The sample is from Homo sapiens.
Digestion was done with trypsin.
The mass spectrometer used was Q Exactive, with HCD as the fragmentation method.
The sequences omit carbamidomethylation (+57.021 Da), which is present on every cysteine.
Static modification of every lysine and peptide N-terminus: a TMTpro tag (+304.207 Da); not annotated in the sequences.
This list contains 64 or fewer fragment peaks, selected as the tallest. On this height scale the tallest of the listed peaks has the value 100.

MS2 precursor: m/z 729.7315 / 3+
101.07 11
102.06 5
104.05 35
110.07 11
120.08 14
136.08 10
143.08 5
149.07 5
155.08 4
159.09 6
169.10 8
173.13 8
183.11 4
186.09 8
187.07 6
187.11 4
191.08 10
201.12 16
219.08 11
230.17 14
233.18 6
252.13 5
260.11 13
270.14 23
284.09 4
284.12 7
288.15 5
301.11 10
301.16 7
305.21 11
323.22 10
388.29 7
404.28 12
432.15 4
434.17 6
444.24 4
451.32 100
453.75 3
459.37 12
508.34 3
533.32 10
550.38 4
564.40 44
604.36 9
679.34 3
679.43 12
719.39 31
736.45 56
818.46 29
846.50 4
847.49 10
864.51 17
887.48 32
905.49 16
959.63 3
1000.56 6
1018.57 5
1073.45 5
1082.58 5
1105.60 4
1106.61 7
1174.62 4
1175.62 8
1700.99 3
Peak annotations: 451.32 y1 | 564.40 y2 | 679.43 y3 | 736.45 y4 | 864.51 y5 | 1082.58 y7 | 404.28 b1 | 533.32 b2 | 604.36 b3 | 719.39 b4 | 818.46 b5 | 905.49 b6 | 1018.57 b7 | 1105.60 b8 | 846.50 y5-H2O | 847.49 y5-NH3 | 887.48 b6-H2O | 1000.56 b7-H2O | 1174.62 b9-H2O | 169.10 int VS-H2O | 173.13 int SL-CO | 183.11 int SL-H2O | 186.09 int QG | 187.07 int AD | 187.11 int VS | 191.08 int SM-CO | 201.12 int SL | 219.08 int SM | 260.11 int MQ | 270.14 int SLS-H2O | 288.15 int SLS | 301.11 int QGD | 432.15 int MQGD | 434.17 int SSMQ | 101.07 immonium Q | 102.06 immonium E | 104.05 immonium M | 305.21 tag ion
Match: VEADVSLSSMQGDLK 0.99
PTMs: only the fixed ones
Elemental formula: C81[13C]14H161N19[15N]4O32S
Precursor mass error: -1.1 ppm
Explained intensity: 78%
Protein match: Protein AHNAK2 (AHNAK2, Q8IVF2)
Species: Homo sapiens